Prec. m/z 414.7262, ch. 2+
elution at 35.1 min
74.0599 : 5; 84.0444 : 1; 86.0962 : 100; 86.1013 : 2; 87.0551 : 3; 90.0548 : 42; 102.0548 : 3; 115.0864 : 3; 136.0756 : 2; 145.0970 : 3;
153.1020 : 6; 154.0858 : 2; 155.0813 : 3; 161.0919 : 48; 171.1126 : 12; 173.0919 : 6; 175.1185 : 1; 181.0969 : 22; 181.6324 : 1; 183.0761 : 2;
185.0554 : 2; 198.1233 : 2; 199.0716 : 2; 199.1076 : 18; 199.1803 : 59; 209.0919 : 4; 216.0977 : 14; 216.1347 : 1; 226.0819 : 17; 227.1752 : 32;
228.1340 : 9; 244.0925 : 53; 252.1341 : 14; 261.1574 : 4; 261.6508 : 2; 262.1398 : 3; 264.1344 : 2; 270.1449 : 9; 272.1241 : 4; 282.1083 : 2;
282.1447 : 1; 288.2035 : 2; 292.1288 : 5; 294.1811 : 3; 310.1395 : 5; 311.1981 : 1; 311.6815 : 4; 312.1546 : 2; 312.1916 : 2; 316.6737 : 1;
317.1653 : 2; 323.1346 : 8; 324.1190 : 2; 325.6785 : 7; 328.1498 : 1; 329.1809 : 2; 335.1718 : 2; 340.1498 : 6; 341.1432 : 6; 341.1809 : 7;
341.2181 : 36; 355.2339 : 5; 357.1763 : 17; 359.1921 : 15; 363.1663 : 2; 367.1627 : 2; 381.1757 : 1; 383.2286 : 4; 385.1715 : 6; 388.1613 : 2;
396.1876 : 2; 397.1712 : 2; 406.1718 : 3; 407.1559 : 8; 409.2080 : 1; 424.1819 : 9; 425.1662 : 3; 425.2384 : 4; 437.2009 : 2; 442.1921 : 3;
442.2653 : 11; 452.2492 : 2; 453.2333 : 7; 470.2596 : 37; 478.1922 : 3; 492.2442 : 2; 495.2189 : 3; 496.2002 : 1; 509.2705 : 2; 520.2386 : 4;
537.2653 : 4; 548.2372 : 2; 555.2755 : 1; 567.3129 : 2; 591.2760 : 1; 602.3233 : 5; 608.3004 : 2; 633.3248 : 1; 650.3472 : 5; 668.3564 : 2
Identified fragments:
74.0599 Imm-T
84.0444 Imm-E-H2O
86.0962 Imm-L/I
87.0551 Imm-N
90.0548 y1
102.0548 Imm-E
145.0970 int TA-CO
155.0813 int TA-H2O
161.0919 y2
171.1126 int PT-CO
173.0919 int TA
181.0969 int PT-H2O
199.1076 int PT
199.1803 a2
216.0977 int NE-CO
226.0819 int NE-H2O
227.1752 b2
228.1340 int IN
244.0925 int NE
252.1341 int PTA-H2O
262.1398 y3
270.1449 int PTA
310.1395 int EPT-H2O
323.1346 int NEP-H2O
328.1498 int EPT
341.1432 int NEP
341.1809 y4-H2O
341.2181 b3
357.1763 int INE
359.1921 y4
442.1921 int NEPT
442.2653 a4
452.2492 b4-H2O
453.2333 b4-NH3
470.2596 b4
567.3129 b5
650.3472 b6-H2O
668.3564 b6
ID: IINEPTAA
Probability correct: 0.99
Chemical formula: C36H61N9O13; Theoretical neutral mass: 827.4389 Da; Share of listed intensity explained: 79%; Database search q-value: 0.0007; Order taken from the database: none

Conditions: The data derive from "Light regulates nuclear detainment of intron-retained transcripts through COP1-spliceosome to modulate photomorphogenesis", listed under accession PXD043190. Taxonomy: Arabidopsis thaliana. Sample details: genotype: DCS2 overexpression (YFP tag); treatment: immunoprecipitation bait DCS2 (YFP tag). Protease: trypsin. Data were collected with HCD fragmentation on Orbitrap Fusion.